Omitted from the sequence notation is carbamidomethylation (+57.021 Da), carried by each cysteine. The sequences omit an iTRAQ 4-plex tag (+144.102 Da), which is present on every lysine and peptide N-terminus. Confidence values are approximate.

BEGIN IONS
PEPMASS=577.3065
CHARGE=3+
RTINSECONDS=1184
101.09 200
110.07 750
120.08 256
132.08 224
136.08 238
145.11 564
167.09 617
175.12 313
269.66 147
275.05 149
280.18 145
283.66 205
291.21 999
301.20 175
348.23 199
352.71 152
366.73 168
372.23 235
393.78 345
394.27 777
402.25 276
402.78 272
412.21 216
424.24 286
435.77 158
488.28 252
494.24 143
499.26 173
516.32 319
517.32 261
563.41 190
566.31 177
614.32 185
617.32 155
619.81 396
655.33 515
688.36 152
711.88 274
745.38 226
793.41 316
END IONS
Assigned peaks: Imm-Y at 136.08, tag ion at 145.11, a1 at 280.18, y1 at 291.21, y4-NH3^2+ at 394.27, y4^2+ at 402.78, y6^2+ at 517.32, y2 at 563.41, y9^2+ at 711.88
Ranking: {"YMEENDQLKK": 0.90}
Elemental formula: C67[13C]9H124N17[15N]3O23S; Calculated mass: 1728.9082 Da; Mass error: -6.1 ppm; Bonds covered: 5 of 9; Protein match: B-cell receptor-associated protein 31 (BCAP31, P51572); Location: 150-159; Observed mass: 1728.898 Da

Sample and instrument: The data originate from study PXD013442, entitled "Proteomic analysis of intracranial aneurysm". Sampled organism(s): Homo sapiens. Experimental condition: material: brain vessel tissue; groups in itraq mix: control and three intracranial aneurysm subgroups (pooled). Protease used: trypsin. Instrument used: LTQ Orbitrap. Fragmentation used: HCD.